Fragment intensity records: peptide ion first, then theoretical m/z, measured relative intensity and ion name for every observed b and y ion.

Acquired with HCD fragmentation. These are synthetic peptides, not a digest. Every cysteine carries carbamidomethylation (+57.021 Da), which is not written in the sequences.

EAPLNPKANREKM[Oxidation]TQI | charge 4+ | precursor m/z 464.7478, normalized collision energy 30
132.1019	14	y(1)
201.0870	5	b(2)
260.1605	2	y(2)
361.2082	1	y(3)
411.2238	5	b(4)
411.2294	5	b(8)^2
444.5749	9	y(11)^3
461.2448	2	y(7)^2
482.5892	13	y(12)^3
518.2662	1	y(8)^2
520.2839	16	y(13)^3
552.6348	100	y(14)^3
553.7848	6	y(9)^2
576.3138	3	y(15)^3
617.8323	3	y(10)^2
636.3385	2	y(5)
666.3586	32	y(11)^2
723.3801	21	y(12)^2
779.9221	6	y(13)^2
1106.5623	1	y(9)

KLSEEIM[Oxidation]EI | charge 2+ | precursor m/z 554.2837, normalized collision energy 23
132.1019	39	y(1)
242.1863	10	b(2)
261.1445	25	y(2)
408.1799	27	y(3)
424.2151	44	b(7)^2
488.7364	47	b(8)^2
587.3035	19	b(5)
700.3876	63	b(6)
847.4230	100	b(7)
976.4656	78	b(8)

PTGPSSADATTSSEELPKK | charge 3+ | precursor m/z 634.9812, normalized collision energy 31
147.1128	54	y(1)
199.1077	50	b(2)
256.1292	25	b(3)
275.2078	15	y(2)
372.2605	100	y(3)
415.7346	12	y(7)^2
459.2505	14	y(8)^2
509.7744	15	y(9)^2
527.2460	15	b(6)
560.2982	20	y(10)^2
598.2831	26	b(7)
614.3872	20	y(5)
713.3101	61	b(8)
732.3648	22	y(14)^2
743.4298	28	y(6)
784.3472	40	b(9)
824.4072	30	y(16)^2
830.4618	44	y(7)
852.9180	59	y(17)^2
903.4418	29	y(18)^2
917.4938	81	y(8)
1018.5415	58	y(9)
1119.5892	25	y(10)

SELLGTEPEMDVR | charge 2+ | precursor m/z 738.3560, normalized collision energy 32
175.1190	9	y(1)
217.0819	100	b(2)
274.1874	54	y(2)
330.1660	70	b(3)
373.6787	4	y(6)^2
389.2143	4	y(3)
443.2500	4	b(4)
500.2715	1	b(5)
517.2346	1	y(9)^2
520.2548	7	y(4)
573.7766	1	y(10)^2
601.3192	1	b(6)
649.2974	2	y(5)
730.3618	1	b(7)
746.3502	74	y(6)
875.3928	17	y(7)
976.4404	20	y(8)
1033.4619	94	y(9)
1146.5459	25	y(10)
1259.6300	5	y(11)

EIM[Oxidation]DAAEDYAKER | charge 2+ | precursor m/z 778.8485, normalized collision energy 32
175.1190	18	y(1)
243.1339	12	b(2)
304.1616	13	y(2)
390.1693	5	b(3)
432.2565	15	y(3)
455.7169	3	y(7)^2
491.2354	6	y(8)^2
503.2936	17	y(4)
505.1963	6	b(4)
526.7540	20	y(9)^2
576.2334	6	b(5)
584.2675	6	y(10)^2
647.2705	4	b(6)
657.7852	38	y(11)^2
666.3569	44	y(5)
714.3272	7	y(12)^2
781.3839	40	y(6)
910.4265	65	y(7)
981.4636	100	y(8)
1052.5007	42	y(9)
1167.5277	48	y(10)
1314.5631	12	y(11)

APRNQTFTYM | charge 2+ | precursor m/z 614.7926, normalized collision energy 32
150.0583	46	y(1)
169.0972	2	b(2)
284.1535	2	b(5)^2
313.1216	85	y(2)
325.1983	5	b(3)
334.6774	14	b(6)^2
408.2116	6	b(7)^2
439.2412	6	b(4)
458.7354	10	b(8)^2
561.2377	3	y(4)
567.2997	23	b(5)
668.3475	47	b(6)
815.4158	62	b(7)
916.4636	100	b(8)
1060.4880	3	y(8)
1079.5269	20	b(9)

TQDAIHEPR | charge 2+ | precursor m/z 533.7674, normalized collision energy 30
175.1190	7	y(1)
230.1135	40	b(2)
269.6403	4	y(4)^2
272.1717	77	y(2)
345.1405	20	b(3)
361.7008	9	y(6)^2
401.2143	23	y(3)
416.1776	26	b(4)
419.2143	16	y(7)^2
483.2436	10	y(8)^2
529.2617	5	b(5)
538.2732	72	y(4)
651.3573	27	y(5)
666.3206	12	b(6)
722.3944	30	y(6)
795.3632	24	b(7)
837.4213	100	y(7)

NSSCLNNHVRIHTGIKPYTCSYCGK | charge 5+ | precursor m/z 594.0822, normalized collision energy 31
147.1128	100	y(1)
202.0822	57	b(2)
204.1343	33	y(2)
364.1649	48	y(3)
512.2391	28	y(13)^3
568.2310	45	y(9)^2
614.2603	50	y(5)
647.6538	24	y(16)^3
648.3173	28	b(11)^2
680.6766	30	y(17)^3
716.8467	88	b(12)^2
717.3312	56	y(12)^2
726.3629	50	y(18)^3
764.3773	68	y(19)^3
767.8550	27	y(13)^2
774.2909	43	y(6)
802.3915	82	y(20)^3
836.3845	18	y(14)^2
840.0862	41	y(21)^3
875.3386	61	y(7)
893.4298	24	y(22)^3
1135.4547	67	y(9)